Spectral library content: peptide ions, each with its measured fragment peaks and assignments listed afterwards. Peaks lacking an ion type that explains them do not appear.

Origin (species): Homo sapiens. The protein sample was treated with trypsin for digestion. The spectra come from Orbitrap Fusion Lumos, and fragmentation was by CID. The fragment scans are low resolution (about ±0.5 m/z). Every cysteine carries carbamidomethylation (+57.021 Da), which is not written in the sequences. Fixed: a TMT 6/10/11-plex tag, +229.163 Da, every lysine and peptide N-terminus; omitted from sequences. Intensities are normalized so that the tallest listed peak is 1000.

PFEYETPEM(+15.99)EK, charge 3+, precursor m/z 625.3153
Mz:326.70, rel:44, annotation:y3++
Mz:376.35, rel:274, annotation:y1
Mz:377.35, rel:34, annotation:y1 isotope
Mz:439.79, rel:1000, annotation:y5++
Mz:490.32, rel:215, annotation:y6++
Mz:498.86, rel:83, annotation:b6++
Mz:505.36, rel:157, annotation:y2
Mz:538.36, rel:151, annotation:b7-H2O++
Mz:603.09, rel:125, annotation:b8-H2O++
Mz:619.45, rel:104, annotation:parent-H2O+++
Mz:652.42, rel:83, annotation:y3
Mz:676.32, rel:70, annotation:b9-H2O++
Mz:741.09, rel:142, annotation:b10-H2O++
Mz:749.94, rel:171, annotation:b10++
Mz:766.50, rel:42, annotation:b4
Mz:781.52, rel:93, annotation:y4
Mz:878.44, rel:101, annotation:y5
Mz:895.52, rel:143, annotation:b5
Mz:996.55, rel:434, annotation:b6
Mz:997.54, rel:61, annotation:b6 isotope
Assignment confidence: very high, 99%